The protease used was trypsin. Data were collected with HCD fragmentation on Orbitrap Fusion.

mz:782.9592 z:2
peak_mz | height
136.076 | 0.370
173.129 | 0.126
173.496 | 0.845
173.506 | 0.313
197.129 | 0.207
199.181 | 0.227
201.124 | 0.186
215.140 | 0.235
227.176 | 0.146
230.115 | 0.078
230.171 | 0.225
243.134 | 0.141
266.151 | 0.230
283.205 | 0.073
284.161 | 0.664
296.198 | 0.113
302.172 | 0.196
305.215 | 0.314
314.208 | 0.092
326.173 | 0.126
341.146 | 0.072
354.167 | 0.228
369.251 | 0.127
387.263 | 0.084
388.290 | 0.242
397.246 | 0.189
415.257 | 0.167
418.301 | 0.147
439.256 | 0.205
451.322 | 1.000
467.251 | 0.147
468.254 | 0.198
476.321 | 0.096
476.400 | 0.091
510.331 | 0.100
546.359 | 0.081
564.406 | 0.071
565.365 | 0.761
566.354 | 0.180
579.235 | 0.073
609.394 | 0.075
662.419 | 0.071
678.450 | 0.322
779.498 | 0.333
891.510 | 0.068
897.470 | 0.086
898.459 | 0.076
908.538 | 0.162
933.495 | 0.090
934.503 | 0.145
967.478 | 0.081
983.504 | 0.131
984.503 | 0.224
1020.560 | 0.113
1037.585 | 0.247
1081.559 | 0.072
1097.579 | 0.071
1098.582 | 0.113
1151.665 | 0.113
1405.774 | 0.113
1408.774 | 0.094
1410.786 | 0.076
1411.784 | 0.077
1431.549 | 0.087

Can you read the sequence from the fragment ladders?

Given a precursor m/z of 782.9592 and a charge of 2+, the neutral mass equals 1563.904 Da.

The y-ion series, read from the C-terminus, with a start of 19.018 (water plus a proton):
y1 451.322: +432.304 = K(+304.21)
y2 565.365: +114.043 = N
y3 678.450: +113.085 = L/I
y4 779.498: +101.048 = T
y5 908.538: +129.040 = E
y6 1037.585: +129.047 = E
What is left from the last y ion to MH+: 527.33 = unidentified residues

b series read N-terminus first; origin at a proton (1.007):
b2 215.140: +214.133 = perhaps L/I + T (order unknown)
b3 302.172: +87.032 = S
b4 415.257: +113.085 = L/I

Across the two ladders, b 415.257 to the complement of y 1037.585: 113.08 = L/I

The steps fix <gap 214.133>SLLEETLNK(tmtpro), where a mass stands for residues that they leave open. Mass does not tell L from I, so L stands for either.

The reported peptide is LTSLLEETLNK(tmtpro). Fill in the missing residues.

214.133 = LT (calculated 214.132)
Calculated mass 1563.904 Da; observed 1563.904 Da.

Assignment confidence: 0.99
Peak identities:
b2-H2O	197.129
b2	215.140
b3-H2O	284.161
int SLL-H2O	296.198
b3	302.172
cleaved tag	305.215
int SLL	314.208
a4	387.263
b4-H2O	397.246
b4	415.257
y1	451.322
b5-H2O	510.331
y2	565.365
y3	678.450
y4	779.498
y5-NH3	891.510
y5	908.538
y6-NH3	1020.560
y6	1037.585
b10-NH3	1097.579